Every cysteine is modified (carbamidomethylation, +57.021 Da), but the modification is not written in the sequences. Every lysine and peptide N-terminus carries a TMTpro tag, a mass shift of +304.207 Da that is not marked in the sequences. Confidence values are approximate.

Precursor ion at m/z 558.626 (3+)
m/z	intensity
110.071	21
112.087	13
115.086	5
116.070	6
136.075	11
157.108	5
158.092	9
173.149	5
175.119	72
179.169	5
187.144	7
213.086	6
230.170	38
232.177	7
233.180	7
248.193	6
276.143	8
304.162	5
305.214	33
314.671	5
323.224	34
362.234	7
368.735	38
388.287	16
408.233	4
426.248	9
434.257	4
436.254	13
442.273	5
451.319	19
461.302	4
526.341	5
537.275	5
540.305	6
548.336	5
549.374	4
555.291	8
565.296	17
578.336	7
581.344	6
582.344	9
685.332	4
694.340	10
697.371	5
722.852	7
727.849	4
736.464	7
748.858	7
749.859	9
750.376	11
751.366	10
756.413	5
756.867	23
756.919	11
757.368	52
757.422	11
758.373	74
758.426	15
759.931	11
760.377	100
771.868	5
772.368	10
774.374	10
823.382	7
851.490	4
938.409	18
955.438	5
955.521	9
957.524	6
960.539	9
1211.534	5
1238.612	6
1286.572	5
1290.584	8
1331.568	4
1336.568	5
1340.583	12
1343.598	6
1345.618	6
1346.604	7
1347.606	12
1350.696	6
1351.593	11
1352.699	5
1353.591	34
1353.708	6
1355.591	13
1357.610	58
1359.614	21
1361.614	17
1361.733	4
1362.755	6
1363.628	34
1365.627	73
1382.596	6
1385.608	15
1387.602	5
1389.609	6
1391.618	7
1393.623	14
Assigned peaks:
112.09,R-NH3 immonium
157.11,y1-H2O
158.09,y1-NH3
175.12,y1
304.16,y2
305.21,whole tag
368.74,y3++
426.25,y4++
436.25,b1
555.29,y6++
565.30,b2
694.34,b3
736.46,y3
750.38,b7++
823.38,b4
851.49,y4
938.41,b5
1238.61,y7
1352.70,b6-H2O
1353.71,b6-H2O M+1
Top candidate: MEEEDKER (99%)
Modified residues: only the fixed ones | Formula: C57[13C]14H118N14[15N]4O25S | Calculated mass: 1672.8587 Da | Matched intensity: 21% | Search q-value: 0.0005 | Source protein: Caldesmon (CALD1, Q05682) | Organism: Homo sapiens | Residues whose order the peaks leave open: none

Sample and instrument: Sample source (organism): Homo sapiens. Peptides were generated by digestion with trypsin. Instrument and fragmentation method: Orbitrap Exploris 480, HCD.